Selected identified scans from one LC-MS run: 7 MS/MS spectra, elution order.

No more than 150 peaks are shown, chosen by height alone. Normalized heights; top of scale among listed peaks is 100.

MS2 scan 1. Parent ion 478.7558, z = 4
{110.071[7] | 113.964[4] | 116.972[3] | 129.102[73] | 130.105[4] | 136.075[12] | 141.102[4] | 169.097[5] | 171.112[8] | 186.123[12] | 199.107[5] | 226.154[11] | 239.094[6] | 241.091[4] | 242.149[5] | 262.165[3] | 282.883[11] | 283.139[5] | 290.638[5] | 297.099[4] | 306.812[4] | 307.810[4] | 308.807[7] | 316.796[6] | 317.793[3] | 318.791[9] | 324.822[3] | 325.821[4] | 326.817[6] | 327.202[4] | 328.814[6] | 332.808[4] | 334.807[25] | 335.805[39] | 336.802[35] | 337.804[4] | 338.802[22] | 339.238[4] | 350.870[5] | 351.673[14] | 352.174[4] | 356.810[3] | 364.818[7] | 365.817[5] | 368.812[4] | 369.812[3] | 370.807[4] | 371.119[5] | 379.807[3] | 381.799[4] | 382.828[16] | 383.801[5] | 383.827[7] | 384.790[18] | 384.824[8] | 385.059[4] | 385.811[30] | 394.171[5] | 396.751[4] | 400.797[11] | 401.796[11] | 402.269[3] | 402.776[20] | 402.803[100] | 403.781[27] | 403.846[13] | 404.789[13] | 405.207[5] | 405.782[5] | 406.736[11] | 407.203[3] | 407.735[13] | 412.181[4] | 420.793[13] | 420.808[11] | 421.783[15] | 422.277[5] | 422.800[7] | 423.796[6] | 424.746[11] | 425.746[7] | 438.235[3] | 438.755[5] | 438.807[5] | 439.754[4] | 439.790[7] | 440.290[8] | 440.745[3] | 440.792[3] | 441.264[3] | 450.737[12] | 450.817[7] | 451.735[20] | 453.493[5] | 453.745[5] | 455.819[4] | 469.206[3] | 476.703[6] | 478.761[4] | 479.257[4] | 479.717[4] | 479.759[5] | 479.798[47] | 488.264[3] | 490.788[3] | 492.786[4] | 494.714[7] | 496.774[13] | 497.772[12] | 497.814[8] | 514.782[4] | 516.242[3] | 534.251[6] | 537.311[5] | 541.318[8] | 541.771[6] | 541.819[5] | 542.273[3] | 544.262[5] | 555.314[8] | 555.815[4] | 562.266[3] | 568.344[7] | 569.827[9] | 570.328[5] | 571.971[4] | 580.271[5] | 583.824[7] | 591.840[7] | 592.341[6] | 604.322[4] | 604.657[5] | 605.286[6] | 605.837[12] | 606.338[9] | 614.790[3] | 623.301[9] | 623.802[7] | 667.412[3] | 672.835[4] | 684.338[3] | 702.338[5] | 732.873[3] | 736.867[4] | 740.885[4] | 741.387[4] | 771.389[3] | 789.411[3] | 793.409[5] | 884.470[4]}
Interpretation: TPKIQVYSRHPAENGKS
Reliability: 99%
Could also be: none
Calculated monoisotopic mass: 1910.9963 Da; Error: -1.1 ppm; Cleavages seen: 12 of 16
Peak identities: [(110.071, "imm. H"), (136.075, "imm. Y"), (171.112, "a2"), (199.107, "b2"), (327.202, "b3"), (351.673, "y7(2+)"), (352.174, "y7(2+) M+1"), (405.207, "y4"), (406.736, "b7-H2O(2+)"), (422.277, "b4-H2O"), (440.290, "b4"), (453.493, "y16(4+)"), (453.745, "y16(4+) M+1"), (516.242, "y5-H2O"), (534.251, "y5"), (537.311, "b9(2+)"), (541.771, "y10(2+)"), (542.273, "y10(2+) M+1"), (568.344, "b5"), (571.971, "y15(3+)"), (604.322, "y16(3+)"), (604.657, "y16(3+) M+1"), (605.286, "y6"), (605.837, "b10(2+)"), (606.338, "b10(2+) M+1"), (614.790, "y11-NH3(2+)"), (623.301, "y11(2+)"), (623.802, "y11(2+) M+1"), (667.412, "b6"), (672.835, "y12(2+)"), (684.338, "y7-H2O"), (702.338, "y7"), (736.867, "y13(2+)"), (793.409, "y14(2+)")]

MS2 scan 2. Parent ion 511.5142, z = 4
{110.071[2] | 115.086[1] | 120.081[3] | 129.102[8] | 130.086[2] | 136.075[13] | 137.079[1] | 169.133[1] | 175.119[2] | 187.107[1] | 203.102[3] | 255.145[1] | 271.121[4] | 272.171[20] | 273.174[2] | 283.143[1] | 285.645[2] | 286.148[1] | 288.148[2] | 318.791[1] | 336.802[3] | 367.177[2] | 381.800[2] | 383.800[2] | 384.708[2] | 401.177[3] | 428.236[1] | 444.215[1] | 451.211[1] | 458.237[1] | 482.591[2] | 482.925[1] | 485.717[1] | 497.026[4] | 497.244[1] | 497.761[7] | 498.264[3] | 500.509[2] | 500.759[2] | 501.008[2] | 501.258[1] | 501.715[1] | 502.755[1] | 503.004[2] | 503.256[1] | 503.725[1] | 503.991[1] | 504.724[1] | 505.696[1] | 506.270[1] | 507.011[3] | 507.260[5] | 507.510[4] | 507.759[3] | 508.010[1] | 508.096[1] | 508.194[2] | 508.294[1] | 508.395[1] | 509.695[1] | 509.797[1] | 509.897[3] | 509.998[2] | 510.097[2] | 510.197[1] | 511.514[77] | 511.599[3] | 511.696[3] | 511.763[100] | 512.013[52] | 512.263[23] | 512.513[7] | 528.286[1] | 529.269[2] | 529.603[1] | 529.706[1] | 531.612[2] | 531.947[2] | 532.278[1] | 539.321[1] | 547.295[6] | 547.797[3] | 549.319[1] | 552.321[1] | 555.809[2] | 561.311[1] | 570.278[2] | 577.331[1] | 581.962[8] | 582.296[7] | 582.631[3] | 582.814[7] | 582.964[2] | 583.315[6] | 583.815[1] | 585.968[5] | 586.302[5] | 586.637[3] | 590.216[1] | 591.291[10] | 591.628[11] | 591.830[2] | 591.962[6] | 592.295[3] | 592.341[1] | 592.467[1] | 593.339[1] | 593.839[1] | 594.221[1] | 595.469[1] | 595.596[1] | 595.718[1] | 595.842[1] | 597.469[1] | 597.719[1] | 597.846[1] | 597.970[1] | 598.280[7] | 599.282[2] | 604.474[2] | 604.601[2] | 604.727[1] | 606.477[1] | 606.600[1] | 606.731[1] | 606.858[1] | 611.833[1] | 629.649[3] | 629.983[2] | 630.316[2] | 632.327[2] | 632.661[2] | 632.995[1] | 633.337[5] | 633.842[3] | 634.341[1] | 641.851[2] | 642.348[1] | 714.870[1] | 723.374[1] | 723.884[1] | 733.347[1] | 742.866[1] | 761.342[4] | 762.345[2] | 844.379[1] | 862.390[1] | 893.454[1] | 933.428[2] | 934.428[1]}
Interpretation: MRYFFTSVSRPGRGEPR
Reliability: 99%
Could also be: none
Calculated monoisotopic mass: 2042.0268 Da; Error: +0.4 ppm; Cleavages seen: 9 of 16
Peak identities: [(120.081, "imm. F"), (136.075, "imm. Y"), (137.079, "imm. Y M+1"), (175.119, "y1"), (187.107, "internal SV"), (255.145, "y2-NH3"), (271.121, "b2-NH3"), (272.171, "y2"), (273.174, "y2 M+1"), (288.148, "b2"), (384.708, "y7(2+)"), (451.211, "b3"), (458.237, "y4"), (482.591, "y13(3+)"), (482.925, "y13(3+) M+1"), (497.244, "internal PGRGE"), (497.761, "y9-NH3(2+)"), (498.264, "y9-NH3(2+) M+1"), (506.270, "y9(2+)"), (507.011, "precursor-H2O(4+)"), (507.260, "precursor-NH3(4+)"), (507.510, "precursor-NH3(4+) M+1"), (507.759, "precursor-NH3(4+) M+2"), (508.010, "precursor-NH3(4+) M+3"), (511.514, "precursor(4+)"), (511.763, "precursor(4+) M+1"), (512.013, "precursor(4+) M+2"), (512.263, "precursor(4+) M+3"), (529.269, "b13(3+)"), (529.603, "b13(3+) M+1"), (531.612, "y14(3+)"), (531.947, "y14(3+) M+1"), (532.278, "y14(3+) M+2"), (547.295, "y10-NH3(2+)"), (547.797, "y10-NH3(2+) M+1"), (555.809, "y10(2+)"), (585.968, "y15(3+)"), (586.302, "y15(3+) M+1"), (586.637, "y15(3+) M+2"), (591.291, "b15(3+)"), (591.628, "b15(3+) M+1"), (591.962, "b15(3+) M+2"), (592.295, "b15(3+) M+3"), (598.280, "b4"), (599.282, "b4 M+1"), (714.870, "y13-NH3(2+)"), (723.374, "y13(2+)"), (933.428, "b7"), (934.428, "b7 M+1")]

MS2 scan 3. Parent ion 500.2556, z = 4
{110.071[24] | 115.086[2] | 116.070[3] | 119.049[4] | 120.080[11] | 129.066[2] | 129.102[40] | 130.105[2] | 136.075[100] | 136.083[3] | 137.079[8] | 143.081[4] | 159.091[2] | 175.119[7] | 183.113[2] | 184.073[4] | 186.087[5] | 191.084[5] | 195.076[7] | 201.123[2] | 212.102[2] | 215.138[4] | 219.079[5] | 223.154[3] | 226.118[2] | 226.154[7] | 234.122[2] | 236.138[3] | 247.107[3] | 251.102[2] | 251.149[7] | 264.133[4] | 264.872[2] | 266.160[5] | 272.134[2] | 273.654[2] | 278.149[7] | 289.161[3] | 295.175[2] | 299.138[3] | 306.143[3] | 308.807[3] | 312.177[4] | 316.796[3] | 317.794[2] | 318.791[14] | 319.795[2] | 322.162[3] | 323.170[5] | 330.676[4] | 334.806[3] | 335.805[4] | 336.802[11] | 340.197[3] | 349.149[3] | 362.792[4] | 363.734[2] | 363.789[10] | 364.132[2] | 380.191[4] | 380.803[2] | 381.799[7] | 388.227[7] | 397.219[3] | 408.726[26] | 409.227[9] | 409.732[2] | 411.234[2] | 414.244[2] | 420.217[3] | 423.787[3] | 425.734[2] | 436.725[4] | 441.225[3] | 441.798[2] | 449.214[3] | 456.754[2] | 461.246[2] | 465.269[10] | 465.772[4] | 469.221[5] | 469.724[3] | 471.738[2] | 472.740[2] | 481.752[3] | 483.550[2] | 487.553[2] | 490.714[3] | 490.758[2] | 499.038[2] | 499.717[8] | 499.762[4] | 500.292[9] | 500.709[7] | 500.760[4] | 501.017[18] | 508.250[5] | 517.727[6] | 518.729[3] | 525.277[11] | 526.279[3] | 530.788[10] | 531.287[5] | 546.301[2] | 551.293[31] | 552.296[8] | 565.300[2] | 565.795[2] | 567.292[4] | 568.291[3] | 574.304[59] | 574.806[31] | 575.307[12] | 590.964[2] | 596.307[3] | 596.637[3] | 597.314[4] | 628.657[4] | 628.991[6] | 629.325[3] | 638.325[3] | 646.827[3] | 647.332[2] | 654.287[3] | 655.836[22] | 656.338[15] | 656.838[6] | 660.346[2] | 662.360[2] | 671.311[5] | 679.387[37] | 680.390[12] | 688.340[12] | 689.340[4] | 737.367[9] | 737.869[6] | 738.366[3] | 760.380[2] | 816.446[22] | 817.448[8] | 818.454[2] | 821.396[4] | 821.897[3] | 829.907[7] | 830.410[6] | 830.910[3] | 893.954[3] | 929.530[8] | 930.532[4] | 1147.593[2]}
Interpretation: NPKGQYYSMLHKYVNR
Reliability: 99%
Could also be: none
Calculated monoisotopic mass: 1996.9942 Da; Error: -0.4 ppm; Cleavages seen: 15 of 15
Peak identities: [(110.071, "imm. H"), (136.075, "imm. Y"), (137.079, "imm. Y M+1"), (175.119, "y1"), (186.087, "internal GQ"), (191.084, "internal SM-CO"), (195.076, "b2-NH3"), (212.102, "b2"), (219.079, "internal SM"), (223.154, "internal LH-CO"), (226.154, "internal PK"), (251.102, "internal YS"), (251.149, "internal LH"), (266.160, "internal HK"), (272.134, "y2-NH3"), (289.161, "y2"), (323.170, "b3-NH3"), (340.197, "b3"), (349.149, "internal GQY"), (380.191, "b4-NH3"), (388.227, "y3"), (397.219, "b4"), (408.726, "y6(2+)"), (409.227, "y6(2+) M+1"), (409.732, "y6(2+) M+2"), (411.234, "internal PKGQ"), (456.754, "y7-NH3(2+)"), (465.269, "y7(2+)"), (465.772, "y7(2+) M+1"), (469.221, "internal SMLH"), (508.250, "b5-NH3"), (525.277, "b5"), (526.279, "b5 M+1"), (530.788, "y8(2+)"), (531.287, "y8(2+) M+1"), (551.293, "y4"), (552.296, "y4 M+1"), (565.300, "y9-H2O(2+)"), (565.795, "y9-NH3(2+)"), (574.304, "y9(2+)"), (574.806, "y9(2+) M+1"), (575.307, "y9(2+) M+2"), (596.307, "y14(3+)"), (596.637, "y14(3+) M+1"), (628.657, "y15(3+)"), (628.991, "y15(3+) M+1"), (629.325, "y15(3+) M+2"), (646.827, "y10-H2O(2+)"), (647.332, "y10-H2O(2+) M+1"), (655.836, "y10(2+)"), (656.338, "y10(2+) M+1"), (656.838, "y10(2+) M+2"), (660.346, "a6"), (662.360, "y5-NH3"), (671.311, "b6-NH3"), (679.387, "y5"), (680.390, "y5 M+1"), (688.340, "b6"), (689.340, "b6 M+1"), (737.367, "y11(2+)"), (737.869, "y11(2+) M+1"), (738.366, "y11(2+) M+2"), (816.446, "y6"), (817.448, "y6 M+1"), (818.454, "y6 M+2"), (821.396, "y13-NH3(2+)"), (821.897, "y13-NH3(2+) M+1"), (829.907, "y13(2+)"), (830.410, "y13(2+) M+1"), (830.910, "y13(2+) M+2"), (893.954, "y14(2+)"), (929.530, "y7"), (930.532, "y7 M+1"), (1147.593, "y9")]

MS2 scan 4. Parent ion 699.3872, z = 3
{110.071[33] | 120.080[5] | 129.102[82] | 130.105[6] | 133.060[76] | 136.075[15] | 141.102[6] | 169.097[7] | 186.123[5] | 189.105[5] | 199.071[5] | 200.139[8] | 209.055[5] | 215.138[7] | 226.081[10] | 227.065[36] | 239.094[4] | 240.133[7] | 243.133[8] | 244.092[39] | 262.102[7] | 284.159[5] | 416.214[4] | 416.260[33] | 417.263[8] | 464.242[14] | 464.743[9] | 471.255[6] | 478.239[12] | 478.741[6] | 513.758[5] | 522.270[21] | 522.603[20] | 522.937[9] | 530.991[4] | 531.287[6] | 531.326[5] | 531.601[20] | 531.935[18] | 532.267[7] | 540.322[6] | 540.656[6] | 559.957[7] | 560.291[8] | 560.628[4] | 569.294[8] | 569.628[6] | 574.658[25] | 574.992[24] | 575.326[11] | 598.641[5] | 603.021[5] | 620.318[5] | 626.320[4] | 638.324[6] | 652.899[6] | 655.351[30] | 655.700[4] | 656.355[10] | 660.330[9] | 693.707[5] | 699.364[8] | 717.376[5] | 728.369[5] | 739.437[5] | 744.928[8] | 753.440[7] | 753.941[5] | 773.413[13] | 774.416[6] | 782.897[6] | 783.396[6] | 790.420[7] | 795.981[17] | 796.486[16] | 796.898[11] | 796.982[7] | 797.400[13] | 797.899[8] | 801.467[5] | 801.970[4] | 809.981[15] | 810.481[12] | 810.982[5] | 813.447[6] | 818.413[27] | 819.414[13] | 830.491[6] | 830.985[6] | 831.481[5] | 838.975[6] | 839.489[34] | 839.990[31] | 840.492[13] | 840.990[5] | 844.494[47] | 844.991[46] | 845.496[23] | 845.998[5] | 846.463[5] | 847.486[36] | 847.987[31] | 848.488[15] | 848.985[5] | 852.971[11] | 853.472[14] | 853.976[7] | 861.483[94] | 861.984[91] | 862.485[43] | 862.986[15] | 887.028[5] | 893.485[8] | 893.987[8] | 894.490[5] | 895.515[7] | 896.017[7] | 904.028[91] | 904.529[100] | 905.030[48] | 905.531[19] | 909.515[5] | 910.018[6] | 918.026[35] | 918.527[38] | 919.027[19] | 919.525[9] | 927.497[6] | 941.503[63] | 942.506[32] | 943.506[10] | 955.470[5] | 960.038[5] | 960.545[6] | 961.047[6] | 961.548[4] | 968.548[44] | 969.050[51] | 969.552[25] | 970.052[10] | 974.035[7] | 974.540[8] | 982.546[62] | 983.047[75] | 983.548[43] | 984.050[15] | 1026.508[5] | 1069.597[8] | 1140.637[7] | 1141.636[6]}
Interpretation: GGKKLRVFVYRNSLCIEN
Reliability: 90%
Could also be: none
Calculated monoisotopic mass: 2095.1361 Da; Error: +1.8 ppm; Cleavages seen: 8 of 17
Peak identities: [(120.080, "imm. F"), (133.060, "y1"), (136.075, "imm. Y"), (186.123, "b4(2+)"), (244.092, "y2-H2O"), (262.102, "y2"), (652.899, "b11(2+)"), (693.707, "precursor-NH3(3+)"), (744.928, "b13-NH3(2+)"), (753.440, "b13(2+)"), (753.941, "b13(2+) M+1"), (801.467, "b14-NH3(2+)"), (801.970, "b14-NH3(2+) M+1"), (809.981, "b14(2+)"), (810.481, "b14(2+) M+1"), (810.982, "b14(2+) M+2"), (852.971, "b15-NH3(2+)"), (853.472, "b15-NH3(2+) M+1"), (853.976, "b15-NH3(2+) M+2"), (861.483, "b15(2+)"), (861.984, "b15(2+) M+1"), (862.485, "b15(2+) M+2"), (862.986, "b15(2+) M+3"), (909.515, "b16-NH3(2+)"), (910.018, "b16-NH3(2+) M+1"), (918.026, "b16(2+)"), (918.527, "b16(2+) M+1"), (919.027, "b16(2+) M+2"), (919.525, "b16(2+) M+3"), (927.497, "y15(2+)"), (974.035, "b17-NH3(2+)"), (974.540, "b17-NH3(2+) M+1"), (982.546, "b17(2+)"), (983.047, "b17(2+) M+1"), (983.548, "b17(2+) M+2"), (984.050, "b17(2+) M+3")]

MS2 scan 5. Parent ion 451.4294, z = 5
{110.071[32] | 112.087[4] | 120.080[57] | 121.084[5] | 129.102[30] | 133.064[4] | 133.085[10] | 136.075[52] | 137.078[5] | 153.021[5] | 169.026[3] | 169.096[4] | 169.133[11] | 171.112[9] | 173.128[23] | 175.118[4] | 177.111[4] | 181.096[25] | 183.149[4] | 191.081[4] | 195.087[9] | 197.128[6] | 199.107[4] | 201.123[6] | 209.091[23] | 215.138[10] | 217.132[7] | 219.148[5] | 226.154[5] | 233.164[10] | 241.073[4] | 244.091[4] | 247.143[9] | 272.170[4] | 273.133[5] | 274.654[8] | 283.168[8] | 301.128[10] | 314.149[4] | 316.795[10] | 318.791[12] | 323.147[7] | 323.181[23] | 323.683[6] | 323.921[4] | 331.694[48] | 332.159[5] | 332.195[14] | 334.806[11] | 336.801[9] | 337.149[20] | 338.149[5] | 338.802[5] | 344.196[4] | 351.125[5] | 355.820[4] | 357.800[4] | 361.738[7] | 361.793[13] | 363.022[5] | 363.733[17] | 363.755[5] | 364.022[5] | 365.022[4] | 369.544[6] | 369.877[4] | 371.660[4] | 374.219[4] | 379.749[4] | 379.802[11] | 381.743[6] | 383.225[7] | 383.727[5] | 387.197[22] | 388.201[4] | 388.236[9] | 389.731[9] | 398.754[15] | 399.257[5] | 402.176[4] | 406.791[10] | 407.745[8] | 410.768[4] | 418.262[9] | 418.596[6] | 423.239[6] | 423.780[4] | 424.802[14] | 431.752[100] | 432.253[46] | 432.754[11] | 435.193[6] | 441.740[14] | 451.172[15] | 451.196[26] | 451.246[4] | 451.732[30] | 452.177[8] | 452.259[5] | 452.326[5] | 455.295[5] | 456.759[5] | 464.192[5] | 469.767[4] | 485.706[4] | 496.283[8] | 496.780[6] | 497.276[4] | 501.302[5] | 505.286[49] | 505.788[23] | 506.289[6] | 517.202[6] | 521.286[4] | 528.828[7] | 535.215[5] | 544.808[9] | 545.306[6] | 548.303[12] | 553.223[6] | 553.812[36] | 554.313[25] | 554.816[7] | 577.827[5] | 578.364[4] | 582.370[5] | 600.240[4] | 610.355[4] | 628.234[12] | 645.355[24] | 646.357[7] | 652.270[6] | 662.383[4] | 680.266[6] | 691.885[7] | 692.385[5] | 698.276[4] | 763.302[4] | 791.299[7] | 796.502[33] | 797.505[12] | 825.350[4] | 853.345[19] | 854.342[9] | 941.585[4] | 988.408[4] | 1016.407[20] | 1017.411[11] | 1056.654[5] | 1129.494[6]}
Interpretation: EPQDTYHYLPFSLPHRRP
Reliability: 99%
Could also be: none
Calculated monoisotopic mass: 2252.1127 Da; Error: -0.9 ppm; Cleavages seen: 9 of 17
Peak identities: [(110.071, "imm. H"), (112.087, "imm. R-NH3"), (120.080, "imm. F"), (121.084, "imm. F M+1"), (136.075, "imm. Y"), (137.078, "imm. Y M+1"), (173.128, "internal SL-CO"), (199.107, "a2"), (201.123, "internal SL"), (209.091, "b2-H2O"), (244.091, "internal QD"), (272.170, "y2"), (273.133, "internal YH-CO"), (274.654, "y4-NH3(2+)"), (283.168, "y4(2+)"), (301.128, "internal YH"), (314.149, "internal PFS-H2O"), (323.181, "y5-NH3(2+)"), (323.683, "y5-NH3(2+) M+1"), (331.694, "y5(2+)"), (332.159, "internal PFS"), (332.195, "y5(2+) M+1"), (337.149, "b3-H2O"), (338.149, "b3-H2O M+1"), (369.544, "y9(3+)"), (369.877, "y9(3+) M+1"), (388.236, "y6(2+)"), (402.176, "internal TYH"), (423.239, "y7-NH3(2+)"), (431.752, "y7(2+)"), (432.253, "y7(2+) M+1"), (432.754, "y7(2+) M+2"), (464.192, "internal YHY"), (496.283, "y8-H2O(2+)"), (496.780, "y8-H2O(2+) M+1"), (505.286, "y8(2+)"), (505.788, "y8(2+) M+1"), (506.289, "y8(2+) M+2"), (517.202, "internal DTYH"), (544.808, "y9-H2O(2+)"), (545.306, "y9-H2O(2+) M+1"), (548.303, "y4-NH3"), (553.223, "b5-H2O"), (553.812, "y9(2+)"), (554.313, "y9(2+) M+1"), (554.816, "y9(2+) M+2"), (610.355, "y10(2+)"), (645.355, "y5-NH3"), (646.357, "y5-NH3 M+1"), (662.383, "y5"), (691.885, "y11(2+)"), (692.385, "y11(2+) M+1"), (853.345, "b7-H2O"), (854.342, "b7-H2O M+1"), (1016.407, "b8-H2O"), (1017.411, "b8-H2O M+1"), (1129.494, "b9-H2O")]

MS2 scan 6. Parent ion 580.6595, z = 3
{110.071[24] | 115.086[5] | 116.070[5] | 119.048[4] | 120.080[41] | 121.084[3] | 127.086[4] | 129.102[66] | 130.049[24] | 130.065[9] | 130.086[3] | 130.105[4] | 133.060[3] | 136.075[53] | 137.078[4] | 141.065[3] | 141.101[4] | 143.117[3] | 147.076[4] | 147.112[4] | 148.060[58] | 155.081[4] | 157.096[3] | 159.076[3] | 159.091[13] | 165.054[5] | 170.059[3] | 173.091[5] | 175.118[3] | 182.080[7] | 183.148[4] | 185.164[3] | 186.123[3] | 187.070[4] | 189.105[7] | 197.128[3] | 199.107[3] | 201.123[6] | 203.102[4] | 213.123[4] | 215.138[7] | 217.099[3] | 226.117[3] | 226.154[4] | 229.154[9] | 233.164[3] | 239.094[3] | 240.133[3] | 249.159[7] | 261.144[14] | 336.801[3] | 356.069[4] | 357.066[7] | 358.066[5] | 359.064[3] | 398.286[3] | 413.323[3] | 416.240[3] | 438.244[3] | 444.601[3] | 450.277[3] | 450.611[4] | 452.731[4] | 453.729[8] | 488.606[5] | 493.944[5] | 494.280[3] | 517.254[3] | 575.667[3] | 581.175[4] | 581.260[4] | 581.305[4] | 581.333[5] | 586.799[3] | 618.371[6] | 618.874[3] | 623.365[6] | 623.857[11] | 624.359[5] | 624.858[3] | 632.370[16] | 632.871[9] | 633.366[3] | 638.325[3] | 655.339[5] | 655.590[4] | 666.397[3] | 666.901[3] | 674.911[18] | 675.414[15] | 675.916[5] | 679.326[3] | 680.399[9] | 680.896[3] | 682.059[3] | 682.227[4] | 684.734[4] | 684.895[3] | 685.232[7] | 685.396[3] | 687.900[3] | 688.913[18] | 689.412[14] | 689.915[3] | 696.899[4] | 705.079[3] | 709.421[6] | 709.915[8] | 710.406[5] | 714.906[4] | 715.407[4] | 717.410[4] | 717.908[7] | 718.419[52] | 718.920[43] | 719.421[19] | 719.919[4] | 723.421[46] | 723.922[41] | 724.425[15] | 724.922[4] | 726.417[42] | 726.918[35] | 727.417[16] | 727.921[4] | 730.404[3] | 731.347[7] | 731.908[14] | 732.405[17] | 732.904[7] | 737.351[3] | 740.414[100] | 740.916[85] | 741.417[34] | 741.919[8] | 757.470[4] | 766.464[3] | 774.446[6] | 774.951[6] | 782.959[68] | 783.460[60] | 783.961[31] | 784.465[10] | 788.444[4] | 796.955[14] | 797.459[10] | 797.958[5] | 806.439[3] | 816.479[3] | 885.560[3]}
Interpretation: KLRVFVYRNSLCIE
Reliability: 90%
Could also be: none
Calculated monoisotopic mass: 1738.9552 Da; Error: +0.8 ppm; Cleavages seen: 6 of 13
Peak identities: [(120.080, "imm. F"), (121.084, "imm. F M+1"), (130.049, "y1-H2O"), (136.075, "imm. Y"), (137.078, "imm. Y M+1"), (148.060, "y1"), (261.144, "y2"), (398.286, "b3"), (623.365, "b10-H2O(2+)"), (623.857, "b10-NH3(2+)"), (624.359, "b10-NH3(2+) M+1"), (624.858, "b10-NH3(2+) M+2"), (632.370, "b10(2+)"), (632.871, "b10(2+) M+1"), (680.399, "b11-NH3(2+)"), (680.896, "b11-NH3(2+) M+1"), (688.913, "b11(2+)"), (689.412, "b11(2+) M+1"), (689.915, "b11(2+) M+2"), (731.908, "b12-NH3(2+)"), (732.405, "b12-NH3(2+) M+1"), (732.904, "b12-NH3(2+) M+2"), (740.414, "b12(2+)"), (740.916, "b12(2+) M+1"), (741.417, "b12(2+) M+2"), (741.919, "b12(2+) M+3"), (788.444, "b13-NH3(2+)"), (796.955, "b13(2+)"), (797.459, "b13(2+) M+1"), (797.958, "b13(2+) M+2"), (806.439, "y13(2+)")]

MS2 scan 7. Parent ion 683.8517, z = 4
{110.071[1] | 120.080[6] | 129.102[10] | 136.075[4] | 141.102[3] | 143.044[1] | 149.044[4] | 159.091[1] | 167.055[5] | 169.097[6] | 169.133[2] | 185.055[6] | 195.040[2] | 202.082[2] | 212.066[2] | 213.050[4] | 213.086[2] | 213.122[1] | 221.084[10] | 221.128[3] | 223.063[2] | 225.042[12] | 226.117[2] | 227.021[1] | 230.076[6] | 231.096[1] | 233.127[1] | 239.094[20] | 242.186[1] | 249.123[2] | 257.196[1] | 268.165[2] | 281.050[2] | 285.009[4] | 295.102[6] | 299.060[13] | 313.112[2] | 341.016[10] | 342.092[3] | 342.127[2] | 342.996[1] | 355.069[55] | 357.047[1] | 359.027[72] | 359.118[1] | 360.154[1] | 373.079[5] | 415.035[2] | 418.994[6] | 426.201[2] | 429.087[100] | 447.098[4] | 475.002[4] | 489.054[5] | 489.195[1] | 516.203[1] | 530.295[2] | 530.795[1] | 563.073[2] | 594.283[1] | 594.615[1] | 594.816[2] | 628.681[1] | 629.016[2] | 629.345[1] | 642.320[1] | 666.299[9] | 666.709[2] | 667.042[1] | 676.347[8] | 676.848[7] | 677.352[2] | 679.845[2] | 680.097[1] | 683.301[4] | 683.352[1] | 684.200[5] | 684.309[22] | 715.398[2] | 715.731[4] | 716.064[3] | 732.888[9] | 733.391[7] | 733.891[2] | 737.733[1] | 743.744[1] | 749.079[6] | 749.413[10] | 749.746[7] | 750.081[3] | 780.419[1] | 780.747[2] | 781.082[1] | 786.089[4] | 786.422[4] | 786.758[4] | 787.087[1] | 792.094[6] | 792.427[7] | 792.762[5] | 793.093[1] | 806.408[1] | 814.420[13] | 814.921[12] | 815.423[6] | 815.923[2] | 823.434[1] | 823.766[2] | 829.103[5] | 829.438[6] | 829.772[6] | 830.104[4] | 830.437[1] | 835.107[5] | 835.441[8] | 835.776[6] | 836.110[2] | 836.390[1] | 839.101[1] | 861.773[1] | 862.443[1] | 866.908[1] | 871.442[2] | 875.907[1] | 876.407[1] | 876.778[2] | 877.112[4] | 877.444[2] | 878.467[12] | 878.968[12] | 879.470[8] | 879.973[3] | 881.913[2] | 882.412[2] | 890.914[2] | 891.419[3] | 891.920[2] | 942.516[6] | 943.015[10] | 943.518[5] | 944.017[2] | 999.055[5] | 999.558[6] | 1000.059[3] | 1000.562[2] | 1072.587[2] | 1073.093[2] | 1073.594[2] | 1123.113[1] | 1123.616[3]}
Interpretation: DNEETFLKKYLYEIARRHPYF
Reliability: 99%
Could also be: none
Calculated monoisotopic mass: 2731.3758 Da; Error: +0.7 ppm; Cleavages seen: 13 of 20
Peak identities: [(110.071, "imm. H"), (120.080, "imm. F"), (136.075, "imm. Y"), (202.082, "a2"), (212.066, "b2-H2O"), (213.050, "b2-NH3"), (230.076, "b2"), (342.092, "b3-NH3"), (359.118, "b3"), (426.201, "y3"), (530.295, "y8(2+)"), (530.795, "y8(2+) M+1"), (594.816, "y9(2+)"), (628.681, "y14(3+)"), (629.016, "y14(3+) M+1"), (629.345, "y14(3+) M+2"), (676.347, "y10(2+)"), (676.848, "y10(2+) M+1"), (677.352, "y10(2+) M+2"), (715.398, "y16(3+)"), (715.731, "y16(3+) M+1"), (716.064, "y16(3+) M+2"), (732.888, "y11(2+)"), (733.391, "y11(2+) M+1"), (733.891, "y11(2+) M+2"), (749.079, "y17(3+)"), (749.413, "y17(3+) M+1"), (749.746, "y17(3+) M+2"), (750.081, "y17(3+) M+3"), (792.094, "y18(3+)"), (792.427, "y18(3+) M+1"), (792.762, "y18(3+) M+2"), (793.093, "y18(3+) M+3"), (814.420, "y12(2+)"), (814.921, "y12(2+) M+1"), (815.423, "y12(2+) M+2"), (815.923, "y12(2+) M+3"), (835.107, "y19(3+)"), (835.441, "y19(3+) M+1"), (835.776, "y19(3+) M+2"), (836.110, "y19(3+) M+3"), (878.467, "y13(2+)"), (878.968, "y13(2+) M+1"), (879.470, "y13(2+) M+2"), (879.973, "y13(2+) M+3"), (942.516, "y14(2+)"), (943.015, "y14(2+) M+1"), (943.518, "y14(2+) M+2"), (944.017, "y14(2+) M+3"), (999.055, "y15(2+)"), (999.558, "y15(2+) M+1"), (1000.059, "y15(2+) M+2"), (1000.562, "y15(2+) M+3"), (1072.587, "y16(2+)"), (1073.093, "y16(2+) M+1"), (1073.594, "y16(2+) M+2"), (1123.113, "y17(2+)"), (1123.616, "y17(2+) M+1")]

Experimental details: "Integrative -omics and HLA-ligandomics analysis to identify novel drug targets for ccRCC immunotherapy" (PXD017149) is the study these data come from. Material from Homo sapiens was analysed. HLA ligandomics of clear cell renal cell carcinoma tumors, paired non-tumor kidney tissue and benign tissues was used to find tumor-exclusive HLA-presented peptides. These were intersected with ccRCC-enriched pathway genes from transcriptomics to propose immunotherapy targets. Sample conditions: material: tumor tissue; clinical group: clear cell renal cell carcinoma; extract: HLA class II peptides (Tü39 and L243 immunoprecipitation). Measurement was carried out with no protease digestion. The instrument was LTQ Orbitrap, and the fragmentation method was HCD.